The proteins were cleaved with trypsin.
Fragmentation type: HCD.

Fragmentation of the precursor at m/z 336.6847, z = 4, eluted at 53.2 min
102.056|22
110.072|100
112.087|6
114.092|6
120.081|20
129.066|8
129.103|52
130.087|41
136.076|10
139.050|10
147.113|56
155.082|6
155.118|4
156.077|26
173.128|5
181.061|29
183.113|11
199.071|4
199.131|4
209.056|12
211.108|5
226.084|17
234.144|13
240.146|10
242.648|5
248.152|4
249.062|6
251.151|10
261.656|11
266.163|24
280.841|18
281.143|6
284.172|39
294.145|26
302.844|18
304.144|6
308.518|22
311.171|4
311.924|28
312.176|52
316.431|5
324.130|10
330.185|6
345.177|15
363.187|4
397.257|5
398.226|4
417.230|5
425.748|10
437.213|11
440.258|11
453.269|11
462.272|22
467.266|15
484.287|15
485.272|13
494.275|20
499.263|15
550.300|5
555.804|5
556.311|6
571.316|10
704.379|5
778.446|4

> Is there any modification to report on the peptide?
Yes. What should be reported: oxidation on M4.

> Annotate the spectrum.
- a1, 102.056
- imm. H, 110.072
- imm. R-NH3, 112.087
- y1-H2O, 129.103
- y1-NH3, 130.087
- y1, 147.113
- y3++, 199.131
- b2-H2O, 226.084
- y4++, 242.648
- y2-H2O, 266.163
- y7+++, 280.841
- y2, 284.172
- y3, 397.257
- internal IM(+15.99)R, 417.230
- y8-CH4SO++, 462.272
- y4-NH3, 467.266
- y4, 484.287
- y8-H2O++, 485.272
- y8++, 494.275
- y5, 571.316

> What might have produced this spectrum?
#1 ENIM(+15.99)RLSSLHK	0.99